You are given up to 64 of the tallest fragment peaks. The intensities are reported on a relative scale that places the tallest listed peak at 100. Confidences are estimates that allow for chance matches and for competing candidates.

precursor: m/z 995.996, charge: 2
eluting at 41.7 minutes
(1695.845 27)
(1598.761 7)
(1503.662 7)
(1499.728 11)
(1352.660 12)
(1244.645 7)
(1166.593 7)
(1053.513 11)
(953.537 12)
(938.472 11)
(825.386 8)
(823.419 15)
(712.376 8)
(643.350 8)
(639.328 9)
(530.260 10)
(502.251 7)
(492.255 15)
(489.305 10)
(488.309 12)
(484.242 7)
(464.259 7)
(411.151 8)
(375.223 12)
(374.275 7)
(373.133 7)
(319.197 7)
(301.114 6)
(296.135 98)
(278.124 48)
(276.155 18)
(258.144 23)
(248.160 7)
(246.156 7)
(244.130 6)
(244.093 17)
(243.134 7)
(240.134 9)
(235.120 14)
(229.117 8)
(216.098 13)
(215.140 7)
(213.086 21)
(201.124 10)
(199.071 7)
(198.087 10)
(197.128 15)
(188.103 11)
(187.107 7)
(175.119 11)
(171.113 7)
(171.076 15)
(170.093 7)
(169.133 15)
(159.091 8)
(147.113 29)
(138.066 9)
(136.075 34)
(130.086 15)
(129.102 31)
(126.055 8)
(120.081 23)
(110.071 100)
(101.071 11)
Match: SAHPVFGEITEGYDLVEK (99%)
Modifications: none
Chemical formula: C90H135N21O30
Theoretical neutral mass: 1989.9684 Da
Observed mass: 1989.977 Da
Termini: one end was not made by the enzyme
Identified fragments: 110.07 -> H immonium, 120.08 -> F immonium, 129.10 -> y1-H2O, 130.09 -> y1-NH3, 136.08 -> Y immonium, 147.11 -> y1, 169.13 -> internal PV-CO, 197.13 -> internal PV, 201.12 -> internal DL-CO, 215.14 -> internal IT, 229.12 -> internal DL, 235.12 -> internal HP, 243.13 -> internal EI, 258.14 -> y2-H2O, 276.16 -> y2, 278.12 -> b3-H2O, 296.14 -> b3, 375.22 -> y3, 464.26 -> a5, 488.31 -> y4, 492.26 -> b5, 530.26 -> internal PVFGE, 639.33 -> b6, 823.42 -> y7, 825.39 -> b8, 938.47 -> b9, 1053.51 -> y9, 1166.59 -> y10, 1352.66 -> y12, 1499.73 -> y13, 1503.66 -> b14, 1695.85 -> y15

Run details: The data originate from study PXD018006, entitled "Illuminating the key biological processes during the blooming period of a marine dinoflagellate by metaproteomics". The sample was obtained from Prorocentrum donghaiense. Conditions of this sample: material: cells (field phytoplankton); setting: coastal sea, dinoflagellate bloom area; extract: tryptic peptides, high-pH reversed-phase fraction. Digestion was done with trypsin. Instrument: Q Exactive HF, HCD.